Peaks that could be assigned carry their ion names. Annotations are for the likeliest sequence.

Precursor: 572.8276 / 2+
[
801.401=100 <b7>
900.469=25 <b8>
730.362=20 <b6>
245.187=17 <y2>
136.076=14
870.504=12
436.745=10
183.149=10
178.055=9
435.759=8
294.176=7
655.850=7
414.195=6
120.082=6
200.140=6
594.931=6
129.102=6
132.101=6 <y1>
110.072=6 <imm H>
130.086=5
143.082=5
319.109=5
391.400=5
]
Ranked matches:
1. HVHQIDAVLL (80%)
Measured neutral mass: 1143.641 Da

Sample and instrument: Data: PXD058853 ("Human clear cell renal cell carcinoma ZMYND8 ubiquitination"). The analysed material came from Homo sapiens. The study asks how the ubiquitin ligase adaptor SPOP modifies ZMYND8 in clear cell renal cell carcinoma and drives mTOR inhibitor resistance. For this dataset, tagged ZMYND8 was co-expressed with ubiquitin and SPOP in 293T cells and immunopurified (anti-HA or anti-Flag) to map ubiquitination sites. Protein digestion was performed with trypsin. What were the spectra measured on? LTQ Orbitrap Elite. Processing: isotope clusters collapsed and converted to charge 1; other peaks left as measured.